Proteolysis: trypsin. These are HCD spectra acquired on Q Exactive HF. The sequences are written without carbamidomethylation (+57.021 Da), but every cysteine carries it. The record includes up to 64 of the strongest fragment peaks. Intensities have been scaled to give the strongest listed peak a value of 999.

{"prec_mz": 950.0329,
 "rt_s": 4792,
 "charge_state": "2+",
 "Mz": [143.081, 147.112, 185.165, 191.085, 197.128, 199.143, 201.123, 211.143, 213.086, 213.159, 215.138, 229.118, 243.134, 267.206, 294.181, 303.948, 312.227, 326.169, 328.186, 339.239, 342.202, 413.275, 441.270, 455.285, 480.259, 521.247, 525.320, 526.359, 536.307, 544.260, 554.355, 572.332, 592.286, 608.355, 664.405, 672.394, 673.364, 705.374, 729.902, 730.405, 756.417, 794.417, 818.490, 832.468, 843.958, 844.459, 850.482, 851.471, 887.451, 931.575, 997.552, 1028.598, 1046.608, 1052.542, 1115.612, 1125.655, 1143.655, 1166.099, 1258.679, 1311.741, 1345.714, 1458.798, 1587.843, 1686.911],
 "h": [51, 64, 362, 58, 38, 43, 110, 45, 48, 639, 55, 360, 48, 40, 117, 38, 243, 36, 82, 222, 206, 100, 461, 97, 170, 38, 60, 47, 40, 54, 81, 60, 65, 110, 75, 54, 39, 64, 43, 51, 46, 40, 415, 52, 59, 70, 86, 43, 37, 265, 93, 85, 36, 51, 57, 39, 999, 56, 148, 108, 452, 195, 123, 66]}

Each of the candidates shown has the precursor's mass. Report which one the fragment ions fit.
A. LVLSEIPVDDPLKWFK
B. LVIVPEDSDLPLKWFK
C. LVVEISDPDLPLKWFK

C

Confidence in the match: 99%
Fragment ions: 147.112 y1 | 185.165 a2 | 199.143 internal-VV | 201.123 internal-IS | 211.143 internal-LP | 213.086 internal-DP | 213.159 b2 | 215.138 internal-EI-CO | 229.118 internal-VE | 243.134 internal-EI | 294.181 y2 | 312.227 b3 | 326.169 internal-PDL | 328.186 internal-VVE | 339.239 internal-PLK | 342.202 internal-VEI | 413.275 a4 | 441.270 b4 | 480.259 y3 | 525.320 internal-PLKW | 526.359 a5 | 536.307 internal-PDLPL | 554.355 b5 | 572.332 y9(2+) | 608.355 y4 | 664.405 internal-PDLPLK | 673.364 y11(2+) | 729.902 y12(2+) | 730.405 y12(2+)+i | 756.417 b7 | 794.417 y13(2+) | 818.490 y6 | 843.958 y14(2+) | 844.459 y14(2+)+i | 931.575 y7 | 1028.598 y8-H2O | 1046.608 y8 | 1143.655 y9 | 1258.679 y10 | 1345.714 y11 | 1458.798 y12 | 1587.843 y13 | 1686.911 y14